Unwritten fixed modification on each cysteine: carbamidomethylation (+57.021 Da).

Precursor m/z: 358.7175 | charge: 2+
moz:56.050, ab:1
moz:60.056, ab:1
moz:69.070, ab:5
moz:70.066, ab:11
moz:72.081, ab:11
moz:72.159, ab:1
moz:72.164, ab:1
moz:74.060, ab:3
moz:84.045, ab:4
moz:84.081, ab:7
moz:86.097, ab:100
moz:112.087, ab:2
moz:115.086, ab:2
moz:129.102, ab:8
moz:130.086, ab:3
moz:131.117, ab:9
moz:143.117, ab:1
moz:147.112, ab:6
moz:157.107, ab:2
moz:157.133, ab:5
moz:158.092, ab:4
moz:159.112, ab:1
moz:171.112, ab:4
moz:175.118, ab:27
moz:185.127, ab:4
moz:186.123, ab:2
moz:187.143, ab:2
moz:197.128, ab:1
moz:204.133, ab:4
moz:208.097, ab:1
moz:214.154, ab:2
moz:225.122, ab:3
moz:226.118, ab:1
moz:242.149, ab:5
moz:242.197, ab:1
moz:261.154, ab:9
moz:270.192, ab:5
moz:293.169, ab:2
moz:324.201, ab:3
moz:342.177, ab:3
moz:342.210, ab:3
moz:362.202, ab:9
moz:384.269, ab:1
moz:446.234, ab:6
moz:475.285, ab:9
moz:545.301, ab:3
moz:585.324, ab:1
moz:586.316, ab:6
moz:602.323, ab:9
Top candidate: IQLTGGK (99%)
Bond coverage: 5 of 6
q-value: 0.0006
Source protein: Large ribosomal subunit protein uL13 (rplM, A0A0K2GC42)
Protein positions: 62-68
Organism: Nitrospira moscoviensis
Residues the ladder does not order: I1-Q2
Peak labels:
* 147.112 = y1
* 204.133 = y2
* 261.154 = y3
* 362.202 = y4
* 475.285 = y5
* 242.149 = b2
* 129.102 = y1-H2O
* 130.086 = y1-NH3
* 186.123 = y2-H2O
* 586.316 = y6-NH3
* 293.169 = y6-H2O++
* 225.122 = b2-NH3
* 214.154 = a2
* 74.060 = imm(T)
* 84.045 = imm(Q-NH3)
* 84.081 = imm(K-NH3)
* 86.097 = imm(L/I)

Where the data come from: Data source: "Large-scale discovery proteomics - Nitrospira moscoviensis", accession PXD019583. Material from Nitrospira moscoviensis was analysed. Experimental condition: run type: fraction series; strain: M-1; genome: NZ_CP011801.1; material: cells; medium: NOB mineral salts medium with nitrite; setting: membrane bioreactor, steady state; extract: soluble protein fraction, high pH reversed-phase fractionated; fraction: high pH fraction 3. Digestion: trypsin. Data acquired on Q Exactive.